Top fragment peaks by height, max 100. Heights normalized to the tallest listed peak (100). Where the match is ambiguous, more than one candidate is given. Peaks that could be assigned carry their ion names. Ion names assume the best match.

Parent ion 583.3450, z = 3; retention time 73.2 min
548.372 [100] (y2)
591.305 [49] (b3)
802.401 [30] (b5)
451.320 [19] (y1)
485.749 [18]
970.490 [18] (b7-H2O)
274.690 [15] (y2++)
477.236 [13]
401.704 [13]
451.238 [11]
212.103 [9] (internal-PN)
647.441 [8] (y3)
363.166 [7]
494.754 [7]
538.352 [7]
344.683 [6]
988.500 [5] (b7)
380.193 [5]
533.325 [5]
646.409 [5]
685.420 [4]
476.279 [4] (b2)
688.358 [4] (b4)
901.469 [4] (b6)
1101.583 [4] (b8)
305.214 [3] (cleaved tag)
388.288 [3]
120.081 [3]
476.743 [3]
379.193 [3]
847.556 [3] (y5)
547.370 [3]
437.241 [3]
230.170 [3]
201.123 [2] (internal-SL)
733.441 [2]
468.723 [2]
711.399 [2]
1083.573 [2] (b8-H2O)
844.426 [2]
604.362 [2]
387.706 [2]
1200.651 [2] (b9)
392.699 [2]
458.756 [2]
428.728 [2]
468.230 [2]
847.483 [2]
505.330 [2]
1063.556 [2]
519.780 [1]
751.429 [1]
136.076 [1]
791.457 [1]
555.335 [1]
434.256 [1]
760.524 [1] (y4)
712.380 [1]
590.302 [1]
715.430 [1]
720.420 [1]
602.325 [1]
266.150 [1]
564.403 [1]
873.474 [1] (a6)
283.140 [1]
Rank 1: (+304.21)-GNDPNVSLVPK(+304.21)
Match confidence: 0.99
Mods: a TMTpro tag on the N-terminus and a TMTpro tag on K11; Chemical formula: C65[13C]14H132N16[15N]4O23; Calculated mass: 1747.0125 Da; Share of listed intensity explained: 63%; Bonds covered: 9 of 10; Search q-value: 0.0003; Species: Homo sapiens; Residues the ladder does not order: G1-N2

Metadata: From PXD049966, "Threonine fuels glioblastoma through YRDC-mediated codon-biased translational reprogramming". Organism(s): Homo sapiens. The study asks how threonine and the tRNA t6A-modifying enzyme YRDC support elevated translation in glioblastoma stem cells. Proteomes of patient-derived glioblastoma stem cells grown in control or threonine-altered medium were compared using multiplexed TMTpro labelling. Experimental condition: strain: GSC456; material: glioblastoma stem cells; health: glioblastoma; fraction: 04. Digest: trypsin. Spectra were recorded on Orbitrap Fusion Lumos using HCD fragmentation.